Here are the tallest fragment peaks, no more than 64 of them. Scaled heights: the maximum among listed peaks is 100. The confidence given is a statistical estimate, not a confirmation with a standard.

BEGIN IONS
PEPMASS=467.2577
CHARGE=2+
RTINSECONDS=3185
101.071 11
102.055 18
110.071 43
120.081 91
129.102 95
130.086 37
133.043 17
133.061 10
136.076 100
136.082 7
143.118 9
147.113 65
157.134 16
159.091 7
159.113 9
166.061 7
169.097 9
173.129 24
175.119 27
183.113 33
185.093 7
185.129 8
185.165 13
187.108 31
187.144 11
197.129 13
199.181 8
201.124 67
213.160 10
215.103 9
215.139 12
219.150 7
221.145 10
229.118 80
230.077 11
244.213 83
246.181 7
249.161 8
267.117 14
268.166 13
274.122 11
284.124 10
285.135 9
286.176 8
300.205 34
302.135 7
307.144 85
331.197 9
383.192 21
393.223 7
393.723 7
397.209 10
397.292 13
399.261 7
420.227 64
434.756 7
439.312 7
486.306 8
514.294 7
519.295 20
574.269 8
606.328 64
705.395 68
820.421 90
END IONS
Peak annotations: y1 +K at 147.113; y2 +C(+57.02) at 307.144; y3 +L at 420.227; y4 +V at 519.295; y5 +S at 606.328; y6 +V at 705.395; y7 +D at 820.421; b2 +ID at 229.118; y1-H2O at 129.102; y1-NH3 at 130.086; b4-H2O at 397.209; a2 at 201.124; VS-CO internal at 159.113; VS-H2O internal at 169.097; VL-CO internal at 185.165; VS internal at 187.108; VL internal at 213.160; DV internal at 215.103; VSV-H2O internal at 268.166; LC(+57.02) internal at 274.122; DVS-H2O internal at 284.124; VSV internal at 286.176; DVS internal at 302.135; VSVL internal at 399.261; imm(C(cam)) at 133.043
Best match: IDVSVLC(+57.02)K
Certainty: 99%
Theoretical neutral mass: 932.5001 Da | Explained intensity: 55% | Backbone bonds with an ion: 7 of 7 | Protein: Uncharacterized protein (EHI_151280, C4LSH1) | Organism: Entamoeba histolytica

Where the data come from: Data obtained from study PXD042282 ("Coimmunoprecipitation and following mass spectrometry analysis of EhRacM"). This sample is of Entamoeba histolytica HM-1:IMSS origin. Conditions of this sample: strain: HM-1:IMSS; material: trophozoites; genotype: HA-EhRacM overexpression; treatment: DSP crosslinking; medium: BIS medium; extract: anti-HA co-immunoprecipitation eluate. enzyme=trypsin. MS/MS acquired on Orbitrap Fusion Lumos.